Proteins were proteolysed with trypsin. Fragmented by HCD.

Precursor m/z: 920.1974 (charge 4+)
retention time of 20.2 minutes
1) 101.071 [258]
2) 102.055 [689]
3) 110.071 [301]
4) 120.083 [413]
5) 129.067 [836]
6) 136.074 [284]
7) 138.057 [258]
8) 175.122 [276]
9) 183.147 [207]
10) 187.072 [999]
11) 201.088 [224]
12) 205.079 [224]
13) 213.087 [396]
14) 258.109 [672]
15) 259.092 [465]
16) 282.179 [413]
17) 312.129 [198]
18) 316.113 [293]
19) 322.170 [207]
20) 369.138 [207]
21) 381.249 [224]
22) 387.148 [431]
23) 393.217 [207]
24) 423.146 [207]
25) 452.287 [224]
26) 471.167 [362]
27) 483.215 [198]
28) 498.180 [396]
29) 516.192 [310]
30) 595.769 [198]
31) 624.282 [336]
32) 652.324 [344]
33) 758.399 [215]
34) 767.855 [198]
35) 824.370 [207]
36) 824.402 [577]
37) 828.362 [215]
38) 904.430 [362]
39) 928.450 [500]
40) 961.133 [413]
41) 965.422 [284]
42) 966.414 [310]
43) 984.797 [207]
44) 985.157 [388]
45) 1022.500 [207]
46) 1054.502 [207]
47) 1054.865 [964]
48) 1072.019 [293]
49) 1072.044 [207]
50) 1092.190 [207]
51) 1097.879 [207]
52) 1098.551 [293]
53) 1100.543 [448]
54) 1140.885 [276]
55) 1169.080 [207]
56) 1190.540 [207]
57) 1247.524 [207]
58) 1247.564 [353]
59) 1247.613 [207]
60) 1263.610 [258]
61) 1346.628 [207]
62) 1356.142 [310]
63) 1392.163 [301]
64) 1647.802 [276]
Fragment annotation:
m/z 175.122: y1 +R
m/z 828.362: y7
m/z 965.422: y8 +H
m/z 483.215: y8^2
m/z 1190.540: y10 +PQ
m/z 595.769: y10^2
m/z 1247.564: y11 +G
m/z 624.282: y11^2
m/z 1346.628: y12 +V
m/z 767.855: y14^2 +TS
m/z 1647.802: y15 +L
m/z 824.402: y15^2
m/z 1072.044: y20^2
m/z 1100.543: y21^2 +G
m/z 1169.080: y22^2 +H
m/z 1356.142: y25^2 +WST
m/z 904.430: y25^3
m/z 961.133: y27^3 +VA
m/z 1022.500: y29^3 +LA
m/z 1054.865: y30^3 +P
m/z 1097.879: y31^3 +E
m/z 1140.885: y32^3 +E
m/z 129.067: b2 +AG
m/z 258.109: b3 +E
m/z 387.148: b4 +E
m/z 516.192: b5 +E
m/z 369.138: b4-H2O
m/z 498.180: b5-H2O
m/z 101.071: a2
m/z 187.072: internal GE
m/z 259.092: internal EE
m/z 282.179: internal PLA
m/z 316.113: internal GEE
m/z 381.249: internal PLAV
m/z 452.287: internal PLAVA
m/z 102.055: Imm-E
m/z 110.071: Imm-H
m/z 136.074: Imm-Y
Candidate: AGEEEPLAVAWSTHGPADLVLTSVGPQHAGTYSC(pam)R
Estimated confidence: moderate, 65%
Neutral mass: 3676.760 Da